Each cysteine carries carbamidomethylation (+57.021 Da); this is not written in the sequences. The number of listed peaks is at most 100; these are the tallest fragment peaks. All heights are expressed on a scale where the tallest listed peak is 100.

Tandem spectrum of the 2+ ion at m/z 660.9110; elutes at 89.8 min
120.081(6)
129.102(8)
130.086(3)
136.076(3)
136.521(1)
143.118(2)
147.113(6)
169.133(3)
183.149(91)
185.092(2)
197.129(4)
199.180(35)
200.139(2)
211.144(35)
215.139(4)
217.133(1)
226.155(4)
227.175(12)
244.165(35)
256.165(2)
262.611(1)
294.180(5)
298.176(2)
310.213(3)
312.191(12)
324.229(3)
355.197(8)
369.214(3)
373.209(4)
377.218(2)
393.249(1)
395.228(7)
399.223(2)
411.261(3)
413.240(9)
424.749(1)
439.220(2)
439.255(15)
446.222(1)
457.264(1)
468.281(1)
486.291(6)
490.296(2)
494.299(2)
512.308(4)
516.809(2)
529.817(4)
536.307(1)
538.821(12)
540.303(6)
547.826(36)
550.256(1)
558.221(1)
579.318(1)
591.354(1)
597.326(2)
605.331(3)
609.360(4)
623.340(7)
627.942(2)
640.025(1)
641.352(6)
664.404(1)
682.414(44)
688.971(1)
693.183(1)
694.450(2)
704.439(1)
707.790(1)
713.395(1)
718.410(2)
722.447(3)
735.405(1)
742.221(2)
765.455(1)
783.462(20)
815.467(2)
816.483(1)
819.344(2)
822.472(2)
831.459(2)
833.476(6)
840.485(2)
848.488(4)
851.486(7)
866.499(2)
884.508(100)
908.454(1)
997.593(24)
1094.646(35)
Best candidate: LLPITTPVLEPK (99%)
Modified residues: none
Molecular formula: C63H109N13O17
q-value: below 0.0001
Protein: AT-rich interactive domain-containing protein 4A isoform X2 (LOC113504862, A0A7E5WQX1)
Position in protein: 1162-1173
Organism: Trichoplusia ni
Identified fragments:
ion	m/z
y1-H2O	129.102
y1-NH3	130.086
y1	147.113
internal-PV-CO	169.133
internal-LP-CO	183.149
internal-PV	197.129
a2	199.180
internal-LP	211.144
internal-IT	215.139
y2-H2O	226.155
b2	227.175
y2	244.165
internal-PIT-H2O	294.180
internal-TPV	298.176
internal-PVL	310.213
internal-PIT	312.191
b3	324.229
y3-H2O	355.197
y3	373.209
internal-TTPV	399.223
internal-TPVL	411.261
internal-PITT	413.240
internal-PVLE	439.255
y4-H2O	468.281
y4	486.291
y9-H2O++	490.296
internal-PVLEP	536.307
y10-H2O++	538.821
y10++	547.826
internal-PITTPV	609.360
y6-H2O	664.404
y6	682.414
y7-H2O	765.455
y7	783.462
y8-H2O	866.499
y8	884.508
y9	997.593
y10	1094.646

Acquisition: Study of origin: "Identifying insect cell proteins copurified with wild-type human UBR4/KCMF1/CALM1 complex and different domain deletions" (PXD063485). Species of origin: Trichoplusia ni. Experimental condition: strain: High Five cells; material: purified recombinant human UBR4/KCMF1/CALM1 complex with copurified insect proteins; extract: HisTrap affinity and size-exclusion purification. The protease here was trypsin. Instrument: Orbitrap Exploris 480 (fragmentation by HCD).